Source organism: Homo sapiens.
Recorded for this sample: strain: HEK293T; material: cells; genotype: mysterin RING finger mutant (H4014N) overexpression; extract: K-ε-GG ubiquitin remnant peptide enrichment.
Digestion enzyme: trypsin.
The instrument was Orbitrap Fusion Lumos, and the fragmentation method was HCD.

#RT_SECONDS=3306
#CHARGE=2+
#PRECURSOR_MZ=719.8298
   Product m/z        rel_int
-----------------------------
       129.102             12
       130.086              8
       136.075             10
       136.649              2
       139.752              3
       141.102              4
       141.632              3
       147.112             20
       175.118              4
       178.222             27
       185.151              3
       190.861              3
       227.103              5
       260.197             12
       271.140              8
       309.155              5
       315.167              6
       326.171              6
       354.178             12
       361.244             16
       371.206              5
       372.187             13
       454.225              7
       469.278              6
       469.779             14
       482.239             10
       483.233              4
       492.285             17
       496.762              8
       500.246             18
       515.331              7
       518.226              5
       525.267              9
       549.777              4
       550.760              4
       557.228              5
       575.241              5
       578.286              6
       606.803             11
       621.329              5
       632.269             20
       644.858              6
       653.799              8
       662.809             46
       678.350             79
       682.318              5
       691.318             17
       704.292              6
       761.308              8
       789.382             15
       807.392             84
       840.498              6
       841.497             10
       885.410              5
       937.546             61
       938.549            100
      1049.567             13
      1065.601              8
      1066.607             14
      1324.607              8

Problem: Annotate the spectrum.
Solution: y7 807.392, y6 678.350, y1 147.112, b4 632.269, y4 492.285, y3 361.244, y7-H2O 789.382, y1-H2O 129.102, y2 260.197, y9(2+) 606.803, imm. Y 136.075, y8(2+) 525.267, y1-NH3 130.086, b5 761.308, y5 621.329

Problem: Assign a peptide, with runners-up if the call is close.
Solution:
1. (pyro)-QDYK(gg)EGEMTLK (firm, 99%)

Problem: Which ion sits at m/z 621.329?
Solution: m/z 621.329, ion y5, the last 5 residues (EMTLK), charge 1+.

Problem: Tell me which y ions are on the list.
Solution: y1, y2, y3, y4, y5, y6, y7, y8 and y9.

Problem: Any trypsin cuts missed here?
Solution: No missed cleavages.